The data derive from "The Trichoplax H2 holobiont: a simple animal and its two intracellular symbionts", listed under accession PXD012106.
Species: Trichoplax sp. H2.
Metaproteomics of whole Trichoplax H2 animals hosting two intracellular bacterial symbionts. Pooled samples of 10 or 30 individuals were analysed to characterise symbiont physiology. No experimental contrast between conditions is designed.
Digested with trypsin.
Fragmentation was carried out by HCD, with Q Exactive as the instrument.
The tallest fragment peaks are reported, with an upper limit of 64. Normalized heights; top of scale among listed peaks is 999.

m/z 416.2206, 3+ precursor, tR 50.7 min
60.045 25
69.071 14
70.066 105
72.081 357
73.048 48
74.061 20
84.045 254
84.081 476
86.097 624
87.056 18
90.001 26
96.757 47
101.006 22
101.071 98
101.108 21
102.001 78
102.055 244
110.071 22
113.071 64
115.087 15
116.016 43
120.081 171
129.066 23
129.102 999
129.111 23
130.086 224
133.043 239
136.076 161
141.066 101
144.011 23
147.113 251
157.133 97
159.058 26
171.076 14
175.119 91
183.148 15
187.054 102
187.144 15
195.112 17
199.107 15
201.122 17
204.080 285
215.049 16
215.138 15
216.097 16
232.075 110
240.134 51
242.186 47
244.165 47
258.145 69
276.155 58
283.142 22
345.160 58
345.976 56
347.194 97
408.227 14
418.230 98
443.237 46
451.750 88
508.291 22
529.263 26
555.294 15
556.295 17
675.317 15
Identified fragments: 72.08 V immonium, 74.06 y1^2, 84.05 E-18 immonium, 84.08 K-17 immonium, 86.10 L/I immonium, 101.07 Q immonium, 101.11 K immonium, 102.06 E immonium, 129.10 y1-18, 130.09 y1-17, 133.04 a1, 147.11 y1, 204.08 a2, 232.08 b2, 242.19 IK internal, 258.15 y2-18, 276.16 y2, 345.16 b3, 347.19 y3, 418.23 y4, 443.24 y8-17^2, 451.75 y8^2, 508.29 y9^2, 529.26 y5-17, 555.29 b5-17
Peptide candidates:
- C[Carbamidomethyl]AIKVEQAAEK | 99%
Share of listed intensity explained: 74%
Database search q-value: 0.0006
Protein: AP complex subunit beta (TRIADDRAFT_57237, B3RYW3)
Location: 377-387
Stretches of unproven order: C1-A2, K4-Q7